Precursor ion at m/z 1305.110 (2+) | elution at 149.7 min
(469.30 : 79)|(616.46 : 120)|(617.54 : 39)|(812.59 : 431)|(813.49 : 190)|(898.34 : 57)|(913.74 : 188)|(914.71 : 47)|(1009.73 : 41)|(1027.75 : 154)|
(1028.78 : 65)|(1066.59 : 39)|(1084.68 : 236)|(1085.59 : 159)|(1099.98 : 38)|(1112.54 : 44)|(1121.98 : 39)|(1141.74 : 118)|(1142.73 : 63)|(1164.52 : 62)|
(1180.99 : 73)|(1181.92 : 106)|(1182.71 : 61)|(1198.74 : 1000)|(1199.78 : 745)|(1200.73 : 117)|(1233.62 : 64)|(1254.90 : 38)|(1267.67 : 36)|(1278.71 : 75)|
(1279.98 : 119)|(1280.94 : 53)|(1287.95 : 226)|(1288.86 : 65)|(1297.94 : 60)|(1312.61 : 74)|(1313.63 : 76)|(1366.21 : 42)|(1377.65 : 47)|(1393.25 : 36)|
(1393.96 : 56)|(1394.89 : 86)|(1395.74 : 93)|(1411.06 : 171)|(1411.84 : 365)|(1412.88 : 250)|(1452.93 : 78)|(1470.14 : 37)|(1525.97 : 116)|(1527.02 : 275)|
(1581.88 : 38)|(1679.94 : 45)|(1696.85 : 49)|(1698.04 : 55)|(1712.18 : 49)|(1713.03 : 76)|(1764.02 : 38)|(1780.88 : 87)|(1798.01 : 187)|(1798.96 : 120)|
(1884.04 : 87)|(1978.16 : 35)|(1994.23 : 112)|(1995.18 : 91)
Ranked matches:
- [Carbamidomethyl]-FYTEEGNWDLVGNNTPVFFFR, 0.70
Interpreted peaks: y4 (616.46), y6 (812.59), y7 (913.74), y8 (1027.75), y9 (1141.74), y10 (1198.74), y11 (1297.94), y12 (1411.06), y13 (1525.97), y14 (1712.18), y19^2 (1121.98), b8 (1084.68), b10 (1312.61), b11 (1411.84), b14 (1696.85), b15 (1798.01), y8-H2O (1009.73), b8-H2O (1066.59), b11-NH3 (1394.89), b14-NH3 (1679.94), b15-NH3 (1780.88), b17 or y17-H2O (1994.23), y4+i (617.54), y6+i (813.49), y7+i (914.71), y8+i (1028.78), b8+i (1085.59), y9+i (1142.73), y10+i (1199.78), b10+i (1313.63), b11-NH3+i (1395.74), b11+i (1412.88), b14+i (1698.04), b15+i (1798.96)

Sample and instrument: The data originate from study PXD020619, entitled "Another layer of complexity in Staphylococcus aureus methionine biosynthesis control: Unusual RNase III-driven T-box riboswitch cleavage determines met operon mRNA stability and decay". Species sampled: Staphylococcus aureus subsp. aureus str. Newman. Sample details: strain: Newman; material: cells; medium: chemically defined medium without methionine; treatment: methionine addition after methionine deprivation; dose: 10 mM methionine; time: 240 min after methionine addition; method: Orbitrap Elite, label-free. The sample was digested using trypsin. The spectra were recorded with CID fragmentation. Fragment m/z values are accurate only to about 0.5.